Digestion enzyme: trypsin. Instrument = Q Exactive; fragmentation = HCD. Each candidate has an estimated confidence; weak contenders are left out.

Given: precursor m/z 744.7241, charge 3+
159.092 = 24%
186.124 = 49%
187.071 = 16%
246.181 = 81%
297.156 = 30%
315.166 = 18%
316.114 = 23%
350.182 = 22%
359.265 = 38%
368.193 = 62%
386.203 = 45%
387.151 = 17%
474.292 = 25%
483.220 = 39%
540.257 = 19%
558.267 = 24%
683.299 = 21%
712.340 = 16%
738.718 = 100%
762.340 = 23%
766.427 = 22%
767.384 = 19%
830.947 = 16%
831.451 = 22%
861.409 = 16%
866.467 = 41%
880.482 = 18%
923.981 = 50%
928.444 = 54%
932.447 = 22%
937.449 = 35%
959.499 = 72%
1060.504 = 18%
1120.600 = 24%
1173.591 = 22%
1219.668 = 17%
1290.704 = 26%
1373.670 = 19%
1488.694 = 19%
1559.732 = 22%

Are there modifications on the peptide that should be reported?
Negative.

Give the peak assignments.
internal-GK: 186.12
b(2): 187.07
y(2): 246.18
b(3)-H2O: 297.16
b(3): 315.17
internal-DAE: 316.11
y(3): 359.27
b(4)-H2O: 368.19
b(4): 386.20
internal-ADAE: 387.15
y(4): 474.29
b(5)-H2O: 483.22
b(7)-H2O: 683.30
parent-H2O^3: 738.72
y(13)^2: 766.43
y(14)^2: 830.95
y(14)^2+i: 831.45
y(15)^2: 866.47
y(16)^2: 923.98
b(17)-H2O^2: 928.44
b(17)^2: 937.45
y(17)^2: 959.50
y(9): 1120.60
y(10): 1219.67
y(11): 1290.70

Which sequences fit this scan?
EGKADAELQAVIDRFDDIVK
Assignment confidence: confident

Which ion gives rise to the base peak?
m/z 738.718 is parent-H2O^3: the whole peptide after loss of water.